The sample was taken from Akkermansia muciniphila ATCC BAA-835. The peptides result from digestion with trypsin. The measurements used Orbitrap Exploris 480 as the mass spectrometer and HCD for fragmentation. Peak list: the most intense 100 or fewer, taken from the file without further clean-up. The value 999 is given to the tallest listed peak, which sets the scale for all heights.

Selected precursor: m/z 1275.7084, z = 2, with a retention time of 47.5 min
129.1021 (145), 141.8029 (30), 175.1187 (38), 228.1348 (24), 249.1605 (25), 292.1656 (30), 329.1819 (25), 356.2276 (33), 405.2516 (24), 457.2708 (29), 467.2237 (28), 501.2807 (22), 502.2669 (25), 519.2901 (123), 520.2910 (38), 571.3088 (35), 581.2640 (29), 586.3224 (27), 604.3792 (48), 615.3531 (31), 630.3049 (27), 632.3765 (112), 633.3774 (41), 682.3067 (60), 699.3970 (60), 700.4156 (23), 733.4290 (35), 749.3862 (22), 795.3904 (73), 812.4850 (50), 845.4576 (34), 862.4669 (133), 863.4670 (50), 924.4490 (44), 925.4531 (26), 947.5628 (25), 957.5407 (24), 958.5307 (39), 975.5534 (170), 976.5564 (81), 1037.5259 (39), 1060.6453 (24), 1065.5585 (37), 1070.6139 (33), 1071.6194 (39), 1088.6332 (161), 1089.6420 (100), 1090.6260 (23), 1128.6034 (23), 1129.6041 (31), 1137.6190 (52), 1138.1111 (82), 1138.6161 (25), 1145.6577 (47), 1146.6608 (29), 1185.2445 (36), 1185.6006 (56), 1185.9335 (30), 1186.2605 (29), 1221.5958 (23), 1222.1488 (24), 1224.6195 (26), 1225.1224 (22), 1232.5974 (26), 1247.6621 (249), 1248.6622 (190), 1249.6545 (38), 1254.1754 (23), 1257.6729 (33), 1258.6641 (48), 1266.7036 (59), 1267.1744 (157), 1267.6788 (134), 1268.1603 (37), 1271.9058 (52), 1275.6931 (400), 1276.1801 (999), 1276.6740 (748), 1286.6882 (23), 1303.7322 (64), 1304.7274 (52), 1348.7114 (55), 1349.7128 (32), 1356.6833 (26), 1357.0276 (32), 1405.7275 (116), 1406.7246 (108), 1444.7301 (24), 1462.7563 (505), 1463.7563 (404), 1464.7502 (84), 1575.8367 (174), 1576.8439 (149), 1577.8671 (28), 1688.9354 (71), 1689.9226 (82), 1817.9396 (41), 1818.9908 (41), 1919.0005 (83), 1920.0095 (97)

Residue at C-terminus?
Arginine, R.

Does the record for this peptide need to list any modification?
None to report.

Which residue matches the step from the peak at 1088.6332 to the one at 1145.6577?
Subtraction gives 57.0245, which matches the residue mass of glycine (G) (57.0215).

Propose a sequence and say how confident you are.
{"IYKNITELIGGTPLLELTNYER": "90%"}

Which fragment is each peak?
175.1187: y1; 467.2237: y3; 581.2640: y4; 682.3067: y5; 795.3904: y6; 924.4490: y7; 1037.5259: y8; 1247.6621: y10; 1348.7114: y11; 1405.7275: y12; 1462.7563: y13; 1575.8367: y14; 1688.9354: y15; 1817.9396: y16; 1919.0005: y17; 1137.6190: y20²⁺; 405.2516: b3; 519.2901: b4; 632.3765: b5; 733.4290: b6; 862.4669: b7; 975.5534: b8; 1088.6332: b9; 1145.6577: b10; 1303.7322: b12; 1444.7301: y13-H2O; 1128.6034: y20-H2O²⁺; 501.2807: b4-H2O; 502.2669: b4-NH3; 615.3531: b5-NH3; 957.5407: b8-H2O; 958.5307: b8-NH3; 1070.6139: b9-H2O; 1071.6194: b9-NH3; 1286.6882: b12-NH3; 249.1605: a2; 604.3792: a5; 1060.6453: a9; 1266.7036: p-H2O²⁺; 1267.1744: p-NH3²⁺; 1275.6931: p²⁺; 228.1348: int NI; 292.1656: int YK; 329.1819: int NIT; 356.2276: int KNI; 520.2910: b4 13C; 633.3774: b5 13C; 863.4670: b7 13C; 925.4531: y7 13C; 976.5564: b8 13C; 1089.6420: b9 13C; 1138.1111: y20²⁺ 13C; 1138.6161: y20²⁺ 13C2; 1146.6608: b10 13C; 1248.6622: y10 13C; 1267.6788: p-NH3²⁺ 13C; 1304.7274: b12 13C; 1349.7128: y11 13C; 1406.7246: y12 13C; 1463.7563: y13 13C; 1464.7502: y13 13C2; 1576.8439: y14 13C; 1920.0095: y17 13C

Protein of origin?
Cysteine synthase (Amuc_2014, B2UP53), residues 3 to 24.